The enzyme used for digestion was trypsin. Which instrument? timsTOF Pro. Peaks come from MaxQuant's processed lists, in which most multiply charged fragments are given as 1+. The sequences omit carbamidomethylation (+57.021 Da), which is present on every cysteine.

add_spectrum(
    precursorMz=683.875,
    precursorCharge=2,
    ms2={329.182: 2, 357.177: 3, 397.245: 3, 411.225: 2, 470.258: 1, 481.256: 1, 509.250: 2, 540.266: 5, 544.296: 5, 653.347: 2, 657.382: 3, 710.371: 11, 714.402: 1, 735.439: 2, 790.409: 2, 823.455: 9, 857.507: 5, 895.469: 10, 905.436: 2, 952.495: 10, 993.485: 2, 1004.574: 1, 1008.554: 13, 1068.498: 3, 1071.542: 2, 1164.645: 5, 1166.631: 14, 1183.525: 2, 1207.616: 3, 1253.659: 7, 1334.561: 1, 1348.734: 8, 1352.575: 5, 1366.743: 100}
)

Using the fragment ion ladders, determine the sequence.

Taking the precursor at m/z 683.875 with its charge of 2+, we get a neutral mass of 1365.735 Da.

y ions in order from the C-terminus, measured from water plus a proton (19.018):
y ion 411.225: +392.207 = residues not identified by this step
y ion 540.266: +129.041 = E
y ion 653.347: +113.081 = L/I
y ion 710.371: +57.024 = G
y ion 823.455: +113.084 = L/I
y ion 952.495: +129.040 = E
y ion 1166.631: +214.136 = a mass that would fit L/I + T
y ion 1253.659: +87.028 = S
From: last y ion; to: whole peptide (MH+); difference: 113.08 = L/I

The b-ion series, read from the N-terminus, with a start of 1.007 (one proton):
b ion 544.296: +543.289 = residues not identified by this step
b ion 657.382: +113.086 = L/I
b ion 714.402: +57.020 = G

Result: LS{214.136}ELGLE{392.207}, incomplete where a mass is shown. L stands for leucine or isoleucine, which have the same mass.

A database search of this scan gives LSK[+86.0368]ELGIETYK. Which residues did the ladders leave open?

K[+86.0368] weighs 214.132, for the gap of 214.136.
TYK weighs 392.206, for the gap of 392.207.
The peptide's calculated mass is 1365.739 Da.

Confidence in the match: 90%
Matched peaks: 397.245 = b3-H2O, 411.225 = y3, 470.258 = b8-NH3++, 540.266 = y4, 544.296 = b4, 653.347 = y5, 657.382 = b5, 710.371 = y6, 714.402 = b6, 823.455 = y7, 952.495 = y8, 1166.631 = y9, 1253.659 = y10, 1366.743 = prec